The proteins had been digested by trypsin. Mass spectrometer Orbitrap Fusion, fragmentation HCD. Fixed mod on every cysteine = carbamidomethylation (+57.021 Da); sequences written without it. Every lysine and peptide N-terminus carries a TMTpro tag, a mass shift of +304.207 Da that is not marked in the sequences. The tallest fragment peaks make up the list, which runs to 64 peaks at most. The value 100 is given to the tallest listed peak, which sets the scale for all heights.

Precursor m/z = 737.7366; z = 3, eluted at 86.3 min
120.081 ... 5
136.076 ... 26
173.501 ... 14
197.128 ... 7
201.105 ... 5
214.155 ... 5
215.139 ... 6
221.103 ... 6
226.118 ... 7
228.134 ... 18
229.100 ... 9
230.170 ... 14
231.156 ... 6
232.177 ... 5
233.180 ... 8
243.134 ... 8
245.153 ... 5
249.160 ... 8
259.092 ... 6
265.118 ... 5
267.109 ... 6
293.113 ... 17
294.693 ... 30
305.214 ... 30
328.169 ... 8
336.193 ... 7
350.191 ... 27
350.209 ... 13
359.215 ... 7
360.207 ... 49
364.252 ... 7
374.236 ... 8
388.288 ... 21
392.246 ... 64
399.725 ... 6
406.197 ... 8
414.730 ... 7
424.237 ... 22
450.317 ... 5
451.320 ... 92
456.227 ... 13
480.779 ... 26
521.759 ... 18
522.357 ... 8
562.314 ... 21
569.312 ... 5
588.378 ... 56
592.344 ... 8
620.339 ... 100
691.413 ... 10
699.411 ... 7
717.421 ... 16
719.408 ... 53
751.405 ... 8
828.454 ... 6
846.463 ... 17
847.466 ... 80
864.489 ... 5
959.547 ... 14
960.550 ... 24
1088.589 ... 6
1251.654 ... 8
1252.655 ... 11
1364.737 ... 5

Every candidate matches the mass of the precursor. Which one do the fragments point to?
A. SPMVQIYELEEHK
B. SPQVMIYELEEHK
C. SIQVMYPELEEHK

A fits best.

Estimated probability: 0.99
Fragment annotation: {"imm. Y": 136.076, "int(PM-CO)": 201.105, "int(EL-CO)": 215.139, "int(VQ)": 228.134, "int(PM)": 229.100, "int(EL)": 243.134, "int(EE)": 259.092, "int(YE-CO)": 265.118, "int(EH)": 267.109, "int(YE)": 293.113, "y_2++": 294.693, "whole tag": 305.214, "int(PMV)": 328.169, "y_3-H2O++": 350.209, "y_3++": 359.215, "a_1": 364.252, "b_1": 392.246, "int(IYE)": 406.197, "y_4-H2O++": 414.730, "y_1": 451.320, "int(PMVQ)": 456.227, "int(PMVQI)": 569.312, "y_2": 588.378, "a_3": 592.344, "b_3": 620.339, "a_4": 691.413, "y_3-H2O": 699.411, "y_3": 717.421, "b_4": 719.408, "y_4-H2O": 828.454, "y_4": 846.463, "b_5": 847.466, "y_5": 959.547, "b_6": 960.550, "y_6": 1088.589, "y_7": 1251.654, "b_8": 1252.655, "y_8": 1364.737}